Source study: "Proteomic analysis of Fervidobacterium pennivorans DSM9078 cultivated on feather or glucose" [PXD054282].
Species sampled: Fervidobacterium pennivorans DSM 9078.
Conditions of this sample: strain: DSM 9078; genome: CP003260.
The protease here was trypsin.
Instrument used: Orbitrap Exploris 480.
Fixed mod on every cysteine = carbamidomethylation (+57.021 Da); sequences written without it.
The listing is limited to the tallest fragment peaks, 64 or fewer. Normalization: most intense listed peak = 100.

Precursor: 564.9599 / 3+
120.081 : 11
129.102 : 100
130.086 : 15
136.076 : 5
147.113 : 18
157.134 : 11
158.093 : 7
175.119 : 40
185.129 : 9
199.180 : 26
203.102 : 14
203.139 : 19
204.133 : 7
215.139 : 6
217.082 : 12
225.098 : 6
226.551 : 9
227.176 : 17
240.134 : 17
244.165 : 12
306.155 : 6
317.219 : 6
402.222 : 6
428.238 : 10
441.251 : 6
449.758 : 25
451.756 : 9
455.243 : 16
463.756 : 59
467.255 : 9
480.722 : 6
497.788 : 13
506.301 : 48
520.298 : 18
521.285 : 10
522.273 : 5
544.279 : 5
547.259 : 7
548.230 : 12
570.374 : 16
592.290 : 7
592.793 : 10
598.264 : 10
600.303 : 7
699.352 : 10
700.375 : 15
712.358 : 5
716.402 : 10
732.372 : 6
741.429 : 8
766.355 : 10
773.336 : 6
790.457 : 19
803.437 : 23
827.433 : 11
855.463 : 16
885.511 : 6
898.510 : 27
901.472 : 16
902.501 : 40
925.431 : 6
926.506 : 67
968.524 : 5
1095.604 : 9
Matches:
  HSEMLPAHGYPGLRK | 85%
Chemical formula: C75H117N23O20S
Monoisotopic mass: 1691.8566 Da
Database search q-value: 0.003
Protein: Hydroxylamine reductase (hcp, H9UDV4)
Residues: 155-169
Species: Fervidobacterium pennivorans
Precursor neutral mass: 1691.858 Da
Order taken from the database: H1-S2, E3-L5, P6-A7, P11-R14
Peak annotations: 147.113 (y1) | 570.374 (y5) | 790.457 (y7) | 1095.604 (y10) | 225.098 (b2) | 598.264 (b5) | 766.355 (b7) | 480.722 (b9++) | 129.102 (y1-H2O) | 130.086 (y1-NH3) | 716.402 (y6-NH3) | 136.076 (imm. Y)